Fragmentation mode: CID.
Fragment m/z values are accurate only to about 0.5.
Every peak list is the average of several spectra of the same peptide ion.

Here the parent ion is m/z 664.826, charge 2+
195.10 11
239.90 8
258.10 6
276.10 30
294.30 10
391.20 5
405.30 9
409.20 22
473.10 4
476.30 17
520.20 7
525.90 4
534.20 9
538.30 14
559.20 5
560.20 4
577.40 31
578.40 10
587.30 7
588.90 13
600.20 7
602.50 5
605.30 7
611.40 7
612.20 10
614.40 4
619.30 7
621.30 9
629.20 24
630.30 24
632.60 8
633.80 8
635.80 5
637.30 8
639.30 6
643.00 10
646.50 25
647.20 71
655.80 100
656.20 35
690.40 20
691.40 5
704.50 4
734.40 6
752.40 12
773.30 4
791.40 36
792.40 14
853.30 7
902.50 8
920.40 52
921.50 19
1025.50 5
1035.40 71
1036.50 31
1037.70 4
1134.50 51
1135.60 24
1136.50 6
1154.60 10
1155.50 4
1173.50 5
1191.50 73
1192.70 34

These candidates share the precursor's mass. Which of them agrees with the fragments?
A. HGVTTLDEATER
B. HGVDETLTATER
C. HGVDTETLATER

Candidate B.

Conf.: almost certain, 99%
Peak identities: 195.10 b2, 276.10 b3-H2O, 294.30 b3, 391.20 b4-H2O, 405.30 y3, 409.20 b4, 476.30 y4, 520.20 b5-H2O, 538.30 b5, 577.40 y5, 578.40 y5 isotope, 621.30 b6-H2O, 639.30 b6, 655.80 parent-H2O++, 690.40 y6, 691.40 y6 isotope, 734.40 b7-H2O, 752.40 b7, 773.30 y7-H2O, 791.40 y7, 792.40 y7 isotope, 853.30 b8, 902.50 y8-H2O, 920.40 y8, 921.50 y8 isotope, 1025.50 b10, 1035.40 y9, 1036.50 y9 isotope, 1134.50 y10, 1135.60 y10 isotope, 1154.60 b11, 1155.50 b11 isotope, 1173.50 y11-H2O, 1191.50 y11, 1192.70 y11 isotope